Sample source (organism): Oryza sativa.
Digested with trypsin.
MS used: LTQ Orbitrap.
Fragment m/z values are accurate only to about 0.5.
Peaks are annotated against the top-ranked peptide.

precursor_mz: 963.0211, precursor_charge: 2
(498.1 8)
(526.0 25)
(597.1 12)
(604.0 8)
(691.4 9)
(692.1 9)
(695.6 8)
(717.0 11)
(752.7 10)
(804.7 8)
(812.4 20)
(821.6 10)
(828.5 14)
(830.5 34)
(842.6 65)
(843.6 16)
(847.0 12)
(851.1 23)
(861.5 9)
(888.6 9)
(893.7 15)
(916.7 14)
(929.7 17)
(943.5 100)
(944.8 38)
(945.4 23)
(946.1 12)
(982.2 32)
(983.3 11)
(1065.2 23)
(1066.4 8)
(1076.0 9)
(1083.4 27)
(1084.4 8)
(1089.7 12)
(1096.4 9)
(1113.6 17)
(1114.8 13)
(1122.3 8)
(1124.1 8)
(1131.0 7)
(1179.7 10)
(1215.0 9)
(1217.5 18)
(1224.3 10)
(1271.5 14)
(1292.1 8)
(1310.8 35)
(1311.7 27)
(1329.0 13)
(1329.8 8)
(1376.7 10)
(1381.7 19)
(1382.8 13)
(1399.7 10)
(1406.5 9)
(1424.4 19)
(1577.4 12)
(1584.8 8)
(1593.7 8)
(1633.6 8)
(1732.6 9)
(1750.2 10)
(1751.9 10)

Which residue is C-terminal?
R (arginine).

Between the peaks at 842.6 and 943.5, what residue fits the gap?
With a residue mass of 101.0, threonine (T) matches the gap of 100.9.

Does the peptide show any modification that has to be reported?
Yep: cyclisation to pyroglutamate on the N-terminus.

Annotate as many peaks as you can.
842.6 y7, 943.5 y8, 1113.6 y10, 1271.5 y12, 1399.7 y14, 851.1 y17^2, 526.0 b5, 597.1 b6, 812.4 b9, 982.2 b11, 1083.4 b12, 1381.7 y14-H2O, 1406.5 b15-H2O, 1633.6 b17-H2O, 498.1 a5, 843.6 y7+i, 983.3 b11+i, 1084.4 b12+i, 1114.8 y10+i, 1382.8 y14-H2O+i

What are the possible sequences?
(pyro)-QIGMIAGGTGITPMLQVVR, confident

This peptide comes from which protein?
NADH-cytochrome b5 reductase (Os01g0174300, Q0JQA1), residues 173 to 191; the same sequence is also encoded elsewhere (other genes: 1).

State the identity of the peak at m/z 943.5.
m/z 943.5 = y8; the last 8 residues (TPMLQVVR), charge 1+.

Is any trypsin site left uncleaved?
Count: 0.